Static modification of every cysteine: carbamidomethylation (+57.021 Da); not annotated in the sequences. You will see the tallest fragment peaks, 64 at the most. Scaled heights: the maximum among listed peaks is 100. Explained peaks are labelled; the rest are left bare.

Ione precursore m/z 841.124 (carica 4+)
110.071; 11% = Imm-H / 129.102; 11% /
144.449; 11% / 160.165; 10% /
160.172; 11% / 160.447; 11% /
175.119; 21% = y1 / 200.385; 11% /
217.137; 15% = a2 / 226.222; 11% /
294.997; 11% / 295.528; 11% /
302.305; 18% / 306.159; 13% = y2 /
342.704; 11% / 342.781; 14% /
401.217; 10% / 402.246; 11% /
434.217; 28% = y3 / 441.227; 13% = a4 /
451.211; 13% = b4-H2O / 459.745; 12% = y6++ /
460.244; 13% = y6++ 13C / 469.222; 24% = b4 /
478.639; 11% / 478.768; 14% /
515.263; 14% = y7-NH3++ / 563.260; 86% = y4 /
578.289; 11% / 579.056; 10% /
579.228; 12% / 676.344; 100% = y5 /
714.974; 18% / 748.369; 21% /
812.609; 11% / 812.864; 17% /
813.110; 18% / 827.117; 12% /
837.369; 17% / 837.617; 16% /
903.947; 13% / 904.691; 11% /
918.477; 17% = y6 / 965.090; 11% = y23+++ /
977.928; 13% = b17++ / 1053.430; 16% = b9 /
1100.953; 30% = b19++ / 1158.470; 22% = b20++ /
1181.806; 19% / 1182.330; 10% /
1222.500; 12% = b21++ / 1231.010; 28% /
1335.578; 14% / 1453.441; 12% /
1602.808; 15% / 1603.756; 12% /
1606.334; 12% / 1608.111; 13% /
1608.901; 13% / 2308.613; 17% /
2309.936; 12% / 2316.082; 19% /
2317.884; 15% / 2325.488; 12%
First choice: MISHPQEDDTATIREDDMDDQK(+114.04)IEQMR
Probability correct: 90%
Alternative assignments: n/a
Modified residues: a diglycine remnant of ubiquitin on K22; Matched intensity: 44%; Cleavages seen: 11 of 26; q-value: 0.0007; From protein: Chloride channel protein (A0A0F7SJB9); Residues whose order the peaks leave open: M1-H4, P5-D9, T10-D17, M18-D19

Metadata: Sample source (organism): Phaffia rhodozyma. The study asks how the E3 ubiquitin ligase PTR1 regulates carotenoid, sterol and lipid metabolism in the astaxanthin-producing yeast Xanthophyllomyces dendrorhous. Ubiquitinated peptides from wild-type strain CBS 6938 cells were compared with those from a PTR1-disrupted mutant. Experimental condition: strain: CBS 6938; genotype: wild type; material: cells; time: 12 h culture; extract: K-ε-GG ubiquitin remnant peptide enrichment. For digestion, trypsin was used. How were the spectra acquired? On Q Exactive HF-X, using HCD.